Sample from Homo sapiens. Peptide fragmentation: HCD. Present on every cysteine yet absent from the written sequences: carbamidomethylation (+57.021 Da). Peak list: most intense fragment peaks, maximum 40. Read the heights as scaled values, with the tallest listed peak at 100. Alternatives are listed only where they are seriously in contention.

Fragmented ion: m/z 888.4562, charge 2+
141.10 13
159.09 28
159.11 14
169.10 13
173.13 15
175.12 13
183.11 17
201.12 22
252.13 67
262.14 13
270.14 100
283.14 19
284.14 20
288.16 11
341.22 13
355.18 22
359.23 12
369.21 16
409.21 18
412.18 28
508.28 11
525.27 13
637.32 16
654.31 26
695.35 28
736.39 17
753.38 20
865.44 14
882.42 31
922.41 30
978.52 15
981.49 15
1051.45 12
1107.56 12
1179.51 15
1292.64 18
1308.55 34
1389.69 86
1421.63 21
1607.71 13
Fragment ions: 262.14 [y2], 409.21 [y3], 508.28 [y4], 637.32 [y5], 736.39 [y6], 978.52 [y8], 1107.56 [y9], 1292.64 [y11], 1389.69 [y12], 695.35 [y12++], 201.12 [b2], 288.16 [b3], 183.11 [b2-H2O], 270.14 [b3-H2O], 369.21 [b4-H2O], 173.13 [a2], 283.14 [int(PGQ)], 412.18 [int(PGQE)], 525.27 [int(PGQEL)], 654.31 [int(PGQELE)]
Best candidate: VTSVPGQELEVEVFDK
ID confidence: very strong
Mass error: -0.6 ppm | Protein: Extended synaptotagmin-1 (ESYT1, Q9BSJ8) | Residues: 708-723 | Protein's organism: Homo sapiens